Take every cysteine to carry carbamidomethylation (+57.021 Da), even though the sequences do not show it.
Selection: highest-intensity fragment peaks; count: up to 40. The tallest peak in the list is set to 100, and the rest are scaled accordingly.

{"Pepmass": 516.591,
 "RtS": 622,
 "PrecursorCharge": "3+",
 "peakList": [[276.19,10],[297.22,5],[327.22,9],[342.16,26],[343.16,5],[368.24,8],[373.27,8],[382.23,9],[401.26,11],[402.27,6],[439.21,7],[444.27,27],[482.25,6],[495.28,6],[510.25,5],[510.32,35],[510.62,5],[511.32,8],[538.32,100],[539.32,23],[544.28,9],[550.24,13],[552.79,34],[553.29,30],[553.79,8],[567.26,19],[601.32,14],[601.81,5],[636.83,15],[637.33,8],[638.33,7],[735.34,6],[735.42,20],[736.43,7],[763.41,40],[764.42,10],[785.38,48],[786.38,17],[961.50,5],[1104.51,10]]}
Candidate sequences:
  RLMHPQPEDPAKE - 99%
Modifications: none | Elemental formula: C66H106N20O21S | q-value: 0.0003 | Neutral mass: 1546.751 Da | Stretches of unproven order: R1-M3, P5-Q6, P7-E8, K12-E13
Identified fragments: 276.19 -> y2 +KE, 444.27 -> y4 +PA, 785.38 -> y7 +PED, 401.26 -> b3 +RLM, 538.32 -> b4 +H, 763.41 -> b6 +PQ, 382.23 -> b6^2, 495.28 -> b8^2 +PE, 1104.51 -> b9 +D, 552.79 -> b9^2, 601.32 -> b10^2 +P, 636.83 -> b11^2 +A, 510.62 -> precursor-H2O^3, 539.32 -> b4 iso1, 764.42 -> b6 iso1, 786.38 -> y7 iso1

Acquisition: Taxon: Homo sapiens. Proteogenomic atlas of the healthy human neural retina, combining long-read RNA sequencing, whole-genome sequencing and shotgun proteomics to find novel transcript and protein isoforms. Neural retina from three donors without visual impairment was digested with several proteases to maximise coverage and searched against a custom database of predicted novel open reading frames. The sample: material: neural retina; clinical group: healthy (no visual impairment). Enzyme: chymotrypsin. The spectra were recorded on timsTOF Pro 2. MS2 resolution: low (0.5 m/z tolerance).